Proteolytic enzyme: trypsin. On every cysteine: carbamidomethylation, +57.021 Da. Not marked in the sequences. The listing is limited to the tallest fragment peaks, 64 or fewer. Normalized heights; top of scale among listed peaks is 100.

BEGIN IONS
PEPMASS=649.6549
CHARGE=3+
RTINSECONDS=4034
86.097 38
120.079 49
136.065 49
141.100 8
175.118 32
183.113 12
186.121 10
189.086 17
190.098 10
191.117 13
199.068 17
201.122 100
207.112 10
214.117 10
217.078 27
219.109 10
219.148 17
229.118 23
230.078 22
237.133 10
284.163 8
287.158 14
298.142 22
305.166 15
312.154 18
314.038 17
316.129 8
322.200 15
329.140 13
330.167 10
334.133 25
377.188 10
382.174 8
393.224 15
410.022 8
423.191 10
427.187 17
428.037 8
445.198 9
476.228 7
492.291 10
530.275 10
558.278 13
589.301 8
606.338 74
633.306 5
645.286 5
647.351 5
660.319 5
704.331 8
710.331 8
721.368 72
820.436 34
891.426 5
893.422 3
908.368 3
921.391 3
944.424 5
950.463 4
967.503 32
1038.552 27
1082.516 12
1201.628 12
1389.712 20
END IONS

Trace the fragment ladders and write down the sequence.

The 3+ precursor ion, m/z 649.6549, has neutral mass 1945.943 Da.

We read the y series from the C-terminus, starting from water plus a proton (19.018):
y1 175.118: +156.100 = R
y2 322.200: +147.082 = F
y3 393.224: +71.024 = A
y4 492.291: +99.067 = V
y5 606.338: +114.047 = N
y6 721.368: +115.030 = D
y7 820.436: +99.068 = V
y8 967.503: +147.067 = F
y9 1038.552: +71.049 = A
y10 1201.628: +163.076 = Y
y12 1389.712: +188.084 = a gap consistent with S + T
The last y ion falls 557.24 short of MH+, which corresponds to a stretch of undetermined residues

Take a proton (1.007) as the start and read the b series from the N-terminus:
b2 229.118: +228.111 = a gap consistent with D + L/I, or E + V, or M + P
b4 445.198: +216.080 = a gap consistent with D + T, or E + S
b5 558.278: +113.080 = L/I

The steps fix (228.111 Da)(216.080 Da)L(188.084 Da)YAFVDNVAFR, where a mass stands for residues that they leave open. L is written for L/I.

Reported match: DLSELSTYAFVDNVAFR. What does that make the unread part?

228.111: DL, 228.111 by calculation
216.080: SE, 216.075 by calculation
188.084: ST, 188.080 by calculation
The peptide's calculated mass is 1945.942 Da.

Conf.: 0.99
Assigned peaks: y1 = 175.118, y2 = 322.200, y3 = 393.224, y4 = 492.291, y5 = 606.338, y6 = 721.368, y7 = 820.436, y8 = 967.503, y9 = 1038.552, y10 = 1201.628, y12 = 1389.712, b2 = 229.118, b4 = 445.198, b5 = 558.278, y2-NH3 = 305.166, y5-NH3 = 589.301, y6-NH3 = 704.331, y8-NH3 = 950.463, b3-H2O = 298.142, b4-H2O = 427.187, b8-H2O = 891.426, a2 = 201.122, NV-CO internal = 186.121, ST internal = 189.086, SE-H2O internal = 199.068, NV internal = 214.117, SE internal = 217.078, DN internal = 230.078, LSE-H2O internal = 312.154, LSE internal = 330.167, YAF internal = 382.174, STYA internal = 423.191, L/I immonium = 86.097, F immonium = 120.079